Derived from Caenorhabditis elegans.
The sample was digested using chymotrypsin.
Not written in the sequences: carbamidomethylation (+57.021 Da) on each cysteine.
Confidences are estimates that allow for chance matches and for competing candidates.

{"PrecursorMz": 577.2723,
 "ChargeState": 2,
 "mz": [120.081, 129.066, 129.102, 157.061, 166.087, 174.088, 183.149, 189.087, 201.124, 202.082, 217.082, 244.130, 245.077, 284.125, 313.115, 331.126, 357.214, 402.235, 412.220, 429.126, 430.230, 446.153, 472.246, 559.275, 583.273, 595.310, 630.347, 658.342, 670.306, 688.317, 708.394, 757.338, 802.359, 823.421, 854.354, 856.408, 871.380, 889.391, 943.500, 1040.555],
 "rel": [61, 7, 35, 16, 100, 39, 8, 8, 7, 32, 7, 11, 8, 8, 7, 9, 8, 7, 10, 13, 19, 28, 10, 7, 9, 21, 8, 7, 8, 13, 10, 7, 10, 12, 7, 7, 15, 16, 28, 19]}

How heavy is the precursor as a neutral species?
Applying (m/z − 1.00728) × 2 yields 1152.530 Da.

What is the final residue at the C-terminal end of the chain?
Residue: phenylalanine (F).

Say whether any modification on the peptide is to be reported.
Nope.

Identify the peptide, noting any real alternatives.
NSEDIKDSVF
Match confidence: confident

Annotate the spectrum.
imm F 120.081, y1 166.087, a2 174.088, int SE-CO 189.087, b2 202.082, int SE 217.082, int KD 244.130, int ED 245.077, b3-H2O 313.115, b3 331.126, int DIK 357.214, b4-NH3 429.126, int KDSV 430.230, b4 446.153, y5 595.310, b6-NH3 670.306, y6 708.394, b7 802.359, y7 823.421, b8-H2O 871.380, b8 889.391

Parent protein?
Protein pid-3 (pid-3, O76616), residues 178 to 187.

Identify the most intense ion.
The peak at m/z 166.087 comes from y1, that is, the last residue (F), charge 1+.